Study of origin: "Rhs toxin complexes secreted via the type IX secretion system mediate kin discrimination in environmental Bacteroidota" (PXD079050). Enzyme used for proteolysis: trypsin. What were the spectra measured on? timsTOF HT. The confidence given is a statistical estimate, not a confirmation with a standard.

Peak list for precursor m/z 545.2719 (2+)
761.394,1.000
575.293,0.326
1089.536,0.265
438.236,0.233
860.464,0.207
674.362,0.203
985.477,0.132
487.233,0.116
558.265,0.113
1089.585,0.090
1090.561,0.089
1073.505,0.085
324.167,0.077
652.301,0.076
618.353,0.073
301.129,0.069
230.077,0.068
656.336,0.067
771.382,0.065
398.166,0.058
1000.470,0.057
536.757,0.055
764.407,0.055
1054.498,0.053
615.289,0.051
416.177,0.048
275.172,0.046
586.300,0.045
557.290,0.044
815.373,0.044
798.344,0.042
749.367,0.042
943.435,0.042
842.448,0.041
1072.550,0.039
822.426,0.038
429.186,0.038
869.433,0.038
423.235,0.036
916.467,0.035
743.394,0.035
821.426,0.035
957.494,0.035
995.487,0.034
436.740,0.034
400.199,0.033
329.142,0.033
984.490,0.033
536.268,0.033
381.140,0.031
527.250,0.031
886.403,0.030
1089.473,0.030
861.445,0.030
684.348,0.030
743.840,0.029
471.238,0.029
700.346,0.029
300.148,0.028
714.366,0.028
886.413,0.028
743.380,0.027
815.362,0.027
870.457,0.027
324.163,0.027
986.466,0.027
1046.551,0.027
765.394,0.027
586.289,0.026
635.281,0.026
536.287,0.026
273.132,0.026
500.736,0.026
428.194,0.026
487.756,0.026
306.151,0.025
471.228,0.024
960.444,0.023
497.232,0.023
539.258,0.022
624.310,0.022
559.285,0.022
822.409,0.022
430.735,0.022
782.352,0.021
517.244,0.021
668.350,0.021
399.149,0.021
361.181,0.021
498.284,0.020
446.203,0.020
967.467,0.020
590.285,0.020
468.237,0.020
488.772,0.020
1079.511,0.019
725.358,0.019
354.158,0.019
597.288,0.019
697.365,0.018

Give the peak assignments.
275.172 y3, 438.236 y4, 575.293 y5, 674.362 y6, 761.394 y7, 860.464 y8, 430.735 y8++, 487.756 y9++, 230.077 b2, 329.142 b3, 416.177 b4, 652.301 b6, 815.373 b7, 886.403 b8, 943.435 b9, 558.265 y5-NH3, 743.380 y7-H2O, 842.448 y8-H2O, 398.166 b4-H2O, 399.149 b4-NH3, 497.232 b5-H2O, 635.281 b6-NH3, 798.344 b7-NH3, 624.310 a6, 536.268 precursor-H2O++, 536.757 precursor-NH3++, 1089.536 precursor, 301.129 internal-HY, 324.167 internal-SVH, 400.199 internal-VHY, 423.235 internal-VSVH, 429.186 internal-HYAG, 471.238 internal-VHYA, 487.233 internal-SVHY

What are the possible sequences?
DNVSVHYAGK
Conf.: almost certain, 99%